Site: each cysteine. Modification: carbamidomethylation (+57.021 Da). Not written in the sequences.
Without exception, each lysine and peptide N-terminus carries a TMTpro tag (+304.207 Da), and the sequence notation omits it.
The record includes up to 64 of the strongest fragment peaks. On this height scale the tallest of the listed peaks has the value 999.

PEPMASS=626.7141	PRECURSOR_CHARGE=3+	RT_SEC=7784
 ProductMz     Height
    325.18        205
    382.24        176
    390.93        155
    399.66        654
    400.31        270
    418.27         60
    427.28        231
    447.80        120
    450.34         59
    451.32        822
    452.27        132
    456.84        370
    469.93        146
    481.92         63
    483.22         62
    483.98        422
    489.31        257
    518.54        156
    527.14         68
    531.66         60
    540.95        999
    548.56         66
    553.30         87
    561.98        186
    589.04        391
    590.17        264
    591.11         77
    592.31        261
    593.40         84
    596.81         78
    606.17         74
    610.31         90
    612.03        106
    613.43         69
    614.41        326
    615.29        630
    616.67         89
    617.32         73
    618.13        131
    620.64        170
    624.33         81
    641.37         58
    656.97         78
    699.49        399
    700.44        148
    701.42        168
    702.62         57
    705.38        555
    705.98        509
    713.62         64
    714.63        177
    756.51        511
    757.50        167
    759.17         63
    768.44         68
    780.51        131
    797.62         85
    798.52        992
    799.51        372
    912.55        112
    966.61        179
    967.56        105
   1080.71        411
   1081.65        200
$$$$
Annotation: 451.32 is y1 +K; 614.41 is y2 +Y; 701.42 is y3 +S; 798.52 is y4 +P; 399.66 is y4++; 912.55 is y5 +N; 456.84 is y5++; 561.98 is y7++ +PL; 418.27 is b1 +L; 489.31 is b2 +A; 699.49 is b4 +PL; 756.51 is b5 +G; 427.28 is b6++ +P; 966.61 is b7 +L; 483.98 is b7++; 1080.71 is b8 +N; 540.95 is b8++; 714.63 is b11++ +PSY; 780.51 is y4-H2O; 705.38 is b11-H2O++; 452.27 is y1 M+1; 700.44 is b4 M+1; 702.62 is y3 M+1; 757.50 is b5 M+1; 799.51 is y4 M+1; 967.56 is b7 M+1; 1081.65 is b8 M+1
Suggested sequence: LAPLGPLNPSYK - 0.99
Mods: only the fixed ones; Monoisotopic mass: 1877.1272 Da; Matched intensity: 63%; Bond coverage: 10 of 11; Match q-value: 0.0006; Observed mass: 1877.120 Da; Residues whose order the peaks leave open: P3-L4

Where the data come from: Source organism: Homo sapiens. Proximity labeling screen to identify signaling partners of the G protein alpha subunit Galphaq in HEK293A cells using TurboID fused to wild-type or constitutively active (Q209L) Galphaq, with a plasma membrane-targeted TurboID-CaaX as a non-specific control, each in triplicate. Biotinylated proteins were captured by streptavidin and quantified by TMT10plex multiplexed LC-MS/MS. Conditions of this sample: strain: HEK293A; material: cells; extract: streptavidin pulldown of biotinylated proteins; multiplexed conditions: Galphaq(Q209L)-TurboID, Galphaq(wild type)-TurboID, TurboID-CaaX control. The enzyme used for digestion was trypsin. The spectra come from Orbitrap Fusion, and fragmentation was by CID. Expect fragment mass errors of up to 0.5 m/z.